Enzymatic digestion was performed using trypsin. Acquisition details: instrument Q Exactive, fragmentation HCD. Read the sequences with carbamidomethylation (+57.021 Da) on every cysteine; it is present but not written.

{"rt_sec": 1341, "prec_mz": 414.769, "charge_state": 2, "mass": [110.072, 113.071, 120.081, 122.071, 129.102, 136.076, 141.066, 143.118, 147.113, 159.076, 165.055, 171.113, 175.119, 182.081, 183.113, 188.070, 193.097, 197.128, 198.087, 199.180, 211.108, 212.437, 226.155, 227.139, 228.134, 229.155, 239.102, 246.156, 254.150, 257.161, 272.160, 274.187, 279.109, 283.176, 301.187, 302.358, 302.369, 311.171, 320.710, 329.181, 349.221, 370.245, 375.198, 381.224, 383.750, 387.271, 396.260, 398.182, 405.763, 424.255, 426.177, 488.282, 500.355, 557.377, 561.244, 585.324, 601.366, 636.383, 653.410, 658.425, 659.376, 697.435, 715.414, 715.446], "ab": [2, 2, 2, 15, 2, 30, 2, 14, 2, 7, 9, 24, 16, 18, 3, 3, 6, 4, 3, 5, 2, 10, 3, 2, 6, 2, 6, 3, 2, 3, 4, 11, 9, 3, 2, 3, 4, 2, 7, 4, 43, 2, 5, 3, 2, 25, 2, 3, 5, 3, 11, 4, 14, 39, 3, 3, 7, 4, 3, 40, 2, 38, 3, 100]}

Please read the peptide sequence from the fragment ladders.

The precursor is at m/z 414.769, its charge is 2+, and its neutral mass is 827.523 Da.

y ladder (C-terminus first), start = water + proton (19.018):
y1 175.119: +156.101 = R
y2 274.187: +99.068 = V
y3 387.271: +113.084 = L/I
y4 500.355: +113.084 = L/I
y5 557.377: +57.022 = G
y6 658.425: +101.048 = T
y7 715.446: +57.021 = G
Gap from the last y ion to MH+: 113.08 = L/I

From the N-terminus, the b series, with one proton (1.007) as its origin:
b2 171.113: +170.106 = perhaps A + V, or G + L/I (order unknown)
b3 272.160: +101.047 = T
b4 329.181: +57.021 = G

Peptide: IGTGLIVR | calculated mass: 827.523 Da. The masses do not tell L from I, so that choice is not read from the ladders.

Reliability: 99%
Fragment matches: 141.066 is int. GT-18 | 143.118 is a2 | 159.076 is int. GT | 171.113 is b2 | 175.119 is y1 | 254.150 is b3-18 | 257.161 is y2-17 | 272.160 is b3 | 274.187 is y2 | 301.187 is a4 | 311.171 is b4-18 | 320.710 is y6-18^2 | 329.181 is b4 | 349.221 is y7-18^2 | 370.245 is y3-17 | 387.271 is y3 | 405.763 is prec-18^2 | 424.255 is b5-18 | 500.355 is y4 | 557.377 is y5 | 658.425 is y6 | 697.435 is y7-18 | 715.446 is y7